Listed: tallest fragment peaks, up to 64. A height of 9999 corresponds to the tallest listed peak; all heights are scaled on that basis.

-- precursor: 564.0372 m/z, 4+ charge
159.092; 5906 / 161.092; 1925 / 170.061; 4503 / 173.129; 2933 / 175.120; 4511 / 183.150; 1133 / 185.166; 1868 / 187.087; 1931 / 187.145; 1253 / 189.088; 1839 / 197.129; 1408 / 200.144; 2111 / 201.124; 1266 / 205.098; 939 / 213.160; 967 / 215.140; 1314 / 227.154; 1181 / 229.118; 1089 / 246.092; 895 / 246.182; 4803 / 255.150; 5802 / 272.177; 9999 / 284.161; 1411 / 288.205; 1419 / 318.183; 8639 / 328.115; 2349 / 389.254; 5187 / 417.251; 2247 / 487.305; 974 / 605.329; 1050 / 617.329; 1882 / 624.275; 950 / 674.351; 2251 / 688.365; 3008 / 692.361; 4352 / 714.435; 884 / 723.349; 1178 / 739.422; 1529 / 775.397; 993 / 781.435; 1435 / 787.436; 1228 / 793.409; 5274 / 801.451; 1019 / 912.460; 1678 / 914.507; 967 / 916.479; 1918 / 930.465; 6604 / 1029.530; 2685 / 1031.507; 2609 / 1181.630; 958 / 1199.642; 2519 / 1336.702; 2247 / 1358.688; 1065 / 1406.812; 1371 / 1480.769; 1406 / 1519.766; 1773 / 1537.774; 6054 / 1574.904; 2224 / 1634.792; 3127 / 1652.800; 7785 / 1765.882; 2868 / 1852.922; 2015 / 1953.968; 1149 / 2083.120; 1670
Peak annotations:
272.177,a2
1652.800,y16
930.465,y8
1537.774,y15
159.092,immonium W
793.409,y7
389.254,y3
175.120,y1
692.361,y6
1634.792,y16-H2O
688.365,y13-H2O(2+)
173.129,int. SL-CO
1765.882,y17
1029.530,y9
1199.642,y11
674.351,y6-H2O
1336.702,y12
1852.922,y18
161.092,int. TS-CO
185.166,int. LV-CO
189.088,int. TS
1519.766,y15-H2O
912.460,y8-H2O
288.205,y2
197.129,int. IT-H2O
1480.769,y14
215.140,int. IT
201.124,int. SL
187.145,int. IT-CO
1953.968,y19
229.118,int. LD
605.329,y5
775.397,y7-H2O
213.160,int. LV
1181.630,y11-H2O
Possible sequences:
#1 WITSLDGSGHGLVHTSTDTLR (confident, 99%)
Modifications: none; Elemental formula: C97H153N29O33; Mass error: +0.5 ppm; Intensity explained: 63%; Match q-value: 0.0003; Protein's organism: Streptomyces rimosus; Measured neutral mass: 2252.120 Da

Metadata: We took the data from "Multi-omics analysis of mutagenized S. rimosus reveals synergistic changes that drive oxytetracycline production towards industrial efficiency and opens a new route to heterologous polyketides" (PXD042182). Organism: Streptomyces rimosus subsp. rimosus. The sample was digested using trypsin. Spectrometer: Q Exactive HF. The software merged each recognised isotope cluster into one peak at charge 1.